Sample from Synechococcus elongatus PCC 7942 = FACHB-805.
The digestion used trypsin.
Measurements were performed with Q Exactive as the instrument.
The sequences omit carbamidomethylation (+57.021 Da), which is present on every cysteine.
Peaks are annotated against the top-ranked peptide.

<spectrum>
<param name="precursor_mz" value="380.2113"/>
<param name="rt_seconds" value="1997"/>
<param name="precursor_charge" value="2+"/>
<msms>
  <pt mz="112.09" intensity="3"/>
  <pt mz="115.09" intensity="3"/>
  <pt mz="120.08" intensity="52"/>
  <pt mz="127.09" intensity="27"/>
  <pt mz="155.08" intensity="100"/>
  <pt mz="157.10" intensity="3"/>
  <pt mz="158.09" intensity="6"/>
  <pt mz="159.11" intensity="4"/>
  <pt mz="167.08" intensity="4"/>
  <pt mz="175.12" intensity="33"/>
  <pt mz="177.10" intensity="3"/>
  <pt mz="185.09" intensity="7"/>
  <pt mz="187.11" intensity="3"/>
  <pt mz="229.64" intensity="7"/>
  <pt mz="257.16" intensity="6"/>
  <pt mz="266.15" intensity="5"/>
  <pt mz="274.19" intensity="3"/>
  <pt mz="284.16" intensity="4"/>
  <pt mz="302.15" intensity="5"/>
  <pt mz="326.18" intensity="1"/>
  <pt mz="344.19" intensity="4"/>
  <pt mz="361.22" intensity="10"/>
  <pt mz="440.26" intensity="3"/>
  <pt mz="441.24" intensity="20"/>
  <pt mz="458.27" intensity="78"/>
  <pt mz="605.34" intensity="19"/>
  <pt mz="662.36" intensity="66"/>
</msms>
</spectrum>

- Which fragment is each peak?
  175.12 (y1+ +R); 274.19 (y2+ +V); 361.22 (y3+ +S); 458.27 (y4+ +P); 229.64 (y4++); 605.34 (y5+ +F); 662.36 (y6+ +G); 155.08 (b2+ +PG); 302.15 (b3+ +F); 158.09 (y1-NH3+); 257.16 (y2-NH3+); 344.19 (y3-NH3+); 440.26 (y4-H2O+); 441.24 (y4-NH3+); 127.09 (a2+); 157.10 (int. PS-CO); 159.11 (int. SV-CO); 167.08 (int. PS-H2O); 185.09 (int. PS); 187.11 (int. SV); 266.15 (int. PSV-H2O); 284.16 (int. PSV); 112.09 (imm R-NH3); 120.08 (imm F)

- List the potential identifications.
  PGFPSVR - secure, 99%

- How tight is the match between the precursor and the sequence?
  Theoretical m/z 380.2110; mass error +0.7 ppm.

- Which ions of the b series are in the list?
  b2 and b3.

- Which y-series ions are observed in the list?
  y1, y2, y3, y4, y5 and y6.